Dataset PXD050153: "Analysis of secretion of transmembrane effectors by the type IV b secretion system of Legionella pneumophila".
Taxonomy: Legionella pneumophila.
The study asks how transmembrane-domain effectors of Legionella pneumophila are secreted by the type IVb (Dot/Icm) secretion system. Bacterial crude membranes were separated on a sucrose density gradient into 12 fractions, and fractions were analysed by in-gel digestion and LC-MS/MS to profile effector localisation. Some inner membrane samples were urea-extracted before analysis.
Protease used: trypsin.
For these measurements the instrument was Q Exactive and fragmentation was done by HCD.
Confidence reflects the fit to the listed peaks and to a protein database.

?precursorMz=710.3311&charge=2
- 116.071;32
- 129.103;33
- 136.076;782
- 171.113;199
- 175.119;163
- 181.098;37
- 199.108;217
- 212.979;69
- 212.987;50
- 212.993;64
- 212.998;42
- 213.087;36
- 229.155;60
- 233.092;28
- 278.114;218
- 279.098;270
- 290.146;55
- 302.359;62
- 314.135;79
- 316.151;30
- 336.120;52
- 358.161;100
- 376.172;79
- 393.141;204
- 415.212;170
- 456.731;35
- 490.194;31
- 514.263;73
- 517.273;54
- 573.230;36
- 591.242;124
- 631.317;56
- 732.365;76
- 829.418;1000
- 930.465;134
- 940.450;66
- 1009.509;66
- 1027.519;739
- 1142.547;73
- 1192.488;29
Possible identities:
1. GGYDPTPTNNIDR (very high)
Modifications: none; Molecular formula: C59H90N18O23; Monoisotopic mass: 1418.6426 Da; Precursor mass error: +3.5 ppm; Share of listed intensity explained: 87%; Bond coverage: 9 of 12; Precursor neutral mass: 1418.648 Da; Residues the ladder does not order: G1-Y3, N10-I11
Annotation:
  136.08 immonium Y
  171.11 int(PT-CO)
  175.12 y1
  181.10 int(PT-H2O)
  199.11 int(PT)
  213.09 int(DP)
  278.11 b3
  279.10 int(YD)
  290.15 y2
  314.14 int(DPT)
  336.12 int(GYD)
  393.14 b4
  415.21 y7^2+
  456.73 y8-H2O^2+
  490.19 b5
  514.26 y9^2+
  517.27 y4
  573.23 b6-H2O
  591.24 b6
  631.32 y5
  732.37 y6
  829.42 y7
  930.47 y8
  1009.51 y9-H2O
  1027.52 y9
  1142.55 y10